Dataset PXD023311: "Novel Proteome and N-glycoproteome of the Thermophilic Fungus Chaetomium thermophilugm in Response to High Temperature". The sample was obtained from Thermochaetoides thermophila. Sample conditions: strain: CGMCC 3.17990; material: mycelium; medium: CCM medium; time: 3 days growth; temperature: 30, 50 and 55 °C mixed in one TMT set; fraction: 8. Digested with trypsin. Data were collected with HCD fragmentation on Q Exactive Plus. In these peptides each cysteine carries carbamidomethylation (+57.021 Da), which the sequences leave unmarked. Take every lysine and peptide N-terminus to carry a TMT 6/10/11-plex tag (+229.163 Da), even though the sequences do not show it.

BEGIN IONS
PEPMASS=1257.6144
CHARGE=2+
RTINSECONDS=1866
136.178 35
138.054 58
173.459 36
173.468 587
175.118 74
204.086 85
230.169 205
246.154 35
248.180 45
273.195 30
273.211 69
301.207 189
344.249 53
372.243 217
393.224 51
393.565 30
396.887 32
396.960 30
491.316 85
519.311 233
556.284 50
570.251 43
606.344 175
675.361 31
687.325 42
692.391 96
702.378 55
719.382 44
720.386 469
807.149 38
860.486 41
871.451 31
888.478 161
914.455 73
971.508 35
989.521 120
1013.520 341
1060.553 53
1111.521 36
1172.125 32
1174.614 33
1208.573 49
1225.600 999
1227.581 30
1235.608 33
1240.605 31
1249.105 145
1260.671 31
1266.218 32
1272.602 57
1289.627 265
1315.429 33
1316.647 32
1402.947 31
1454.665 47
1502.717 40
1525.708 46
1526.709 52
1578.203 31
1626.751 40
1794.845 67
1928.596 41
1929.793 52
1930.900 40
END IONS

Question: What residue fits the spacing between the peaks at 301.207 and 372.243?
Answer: The interval measures 71.036 and matches alanine (A), residue mass 71.037.

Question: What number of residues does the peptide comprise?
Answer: Number of residues: 21.

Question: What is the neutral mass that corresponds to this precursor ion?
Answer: Taking the proton mass 1.00728 off the m/z and then multiplying by 2 gives 2513.214 Da.

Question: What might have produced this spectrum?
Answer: AAFSNPATANDPDVNLMYFAR (99%)

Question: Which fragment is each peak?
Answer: y(1) = 175.118 | intact tag = 230.169 | y(2) = 246.154 | a(1) = 273.211 | b(1) = 301.207 | a(2) = 344.249 | b(2) = 372.243 | y(3) = 393.224 | a(3) = 491.316 | b(3) = 519.311 | y(4) = 556.284 | PATAND internal = 570.251 | b(4) = 606.344 | y(5) = 687.325 | a(5) = 692.391 | b(5)-H2O = 702.378 | b(5) = 720.386 | a(7) = 860.486 | b(7)-NH3 = 871.451 | b(7) = 888.478 | y(7) = 914.455 | b(8)-H2O = 971.508 | b(8) = 989.521 | y(8) = 1013.520 | b(9) = 1060.553 | y(9)-NH3 = 1111.521 | b(10) = 1174.614 | y(10)-NH3 = 1208.573 | y(10) = 1225.600 | precursor-NH3 2+ = 1249.105 | b(11)-NH3 = 1272.602 | b(11) = 1289.627 | y(12) = 1454.665 | y(13) = 1525.708 | y(13) isotope = 1526.709 | y(14) = 1626.751 | y(16) = 1794.845

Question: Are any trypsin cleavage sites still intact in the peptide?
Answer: No missed sites.

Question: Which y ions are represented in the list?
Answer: y1, y2, y3, y4, y5, y7, y8, y10, y12, y13, y14 and y16.